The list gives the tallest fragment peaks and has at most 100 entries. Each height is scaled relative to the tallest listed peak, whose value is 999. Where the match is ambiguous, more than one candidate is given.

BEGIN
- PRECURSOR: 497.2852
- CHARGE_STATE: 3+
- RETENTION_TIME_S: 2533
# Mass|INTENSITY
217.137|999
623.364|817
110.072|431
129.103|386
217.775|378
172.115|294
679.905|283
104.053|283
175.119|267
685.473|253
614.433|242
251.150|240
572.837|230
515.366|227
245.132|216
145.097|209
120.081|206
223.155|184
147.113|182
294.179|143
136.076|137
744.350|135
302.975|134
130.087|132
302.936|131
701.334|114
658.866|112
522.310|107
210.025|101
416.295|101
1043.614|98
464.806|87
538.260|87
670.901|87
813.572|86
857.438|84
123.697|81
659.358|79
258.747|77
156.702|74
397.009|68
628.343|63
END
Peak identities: {"y1": 175.119, "y3": 416.295, "y4": 515.366, "y5": 614.433, "y6": 685.473, "y7": 813.572, "y8++": 464.806, "y9": 1043.614, "y9++": 522.310, "y10++": 572.837, "y11++": 623.364, "y12++": 679.905, "b2": 245.132, "y12-H2O++": 670.901, "a2": 217.137, "immonium M": 104.053}
Top hit: MLTTDDKAVVLKR, 0.99
Mods: none
Molecular formula: C64H116N18O20S
Precursor error: +0.2 ppm
Share of listed intensity explained: 51%
Backbone bonds with an ion: 11 of 12
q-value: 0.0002
Protein's organism: Homo sapiens
Residues whose order the peaks leave open: L11-K12

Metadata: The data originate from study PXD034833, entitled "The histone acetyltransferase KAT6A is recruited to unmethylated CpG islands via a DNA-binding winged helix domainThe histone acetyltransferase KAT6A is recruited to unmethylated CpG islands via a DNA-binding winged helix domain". Species of origin: Homo sapiens. Recorded for this sample: strain: HEK293; material: cells; extract: FLAG immunoprecipitation. Digestion: trypsin. Instrument: Q Exactive HF, HCD.